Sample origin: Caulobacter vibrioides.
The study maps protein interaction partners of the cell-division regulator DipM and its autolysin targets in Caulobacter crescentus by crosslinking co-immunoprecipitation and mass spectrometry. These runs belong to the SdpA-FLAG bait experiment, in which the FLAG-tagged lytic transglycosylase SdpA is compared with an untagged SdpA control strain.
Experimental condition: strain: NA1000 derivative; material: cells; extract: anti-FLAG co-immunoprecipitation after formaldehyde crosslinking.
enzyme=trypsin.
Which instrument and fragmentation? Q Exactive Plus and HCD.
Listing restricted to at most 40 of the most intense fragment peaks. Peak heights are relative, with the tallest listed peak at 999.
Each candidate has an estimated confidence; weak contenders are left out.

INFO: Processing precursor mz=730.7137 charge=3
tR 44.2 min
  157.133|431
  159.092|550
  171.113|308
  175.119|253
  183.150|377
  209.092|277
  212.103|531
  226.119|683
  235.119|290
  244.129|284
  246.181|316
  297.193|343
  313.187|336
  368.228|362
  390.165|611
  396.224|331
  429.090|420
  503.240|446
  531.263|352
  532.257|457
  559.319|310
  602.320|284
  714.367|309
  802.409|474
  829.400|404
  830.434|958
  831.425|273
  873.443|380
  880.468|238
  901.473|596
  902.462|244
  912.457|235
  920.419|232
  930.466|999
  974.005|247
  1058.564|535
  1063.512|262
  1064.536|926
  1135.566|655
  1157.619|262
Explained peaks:
- y2, 246.181
- y8, 873.443
- y9, 930.466
- y10, 1058.564
- y11, 1157.619
- y15^2, 830.434
- y18^2, 974.005
- b2, 244.129
- b5, 531.263
- b8, 920.419
- y9-18, 912.457
- b2-18, 226.119
- internal PYE, 390.165
- internal PYEIV, 602.320
- immonium W, 159.092
Possible peptides: {"DKGMVPYEIVKGPTGDAWVK": 0.90}
Modifications: none | Calculated mass: 2189.1191 Da | Precursor error: +0.1 ppm | Taxon: Caulobacter vibrioides | Observed mass: 2189.119 Da
Probably co-isolated: GGPLAYVQDGDVIR, charge 2, m/z 730.38; its peaks: y1 175.119, b3 212.103, b5 396.224, y5 559.319, y7 802.409, y8 901.473, y9 1064.536, y10 1135.566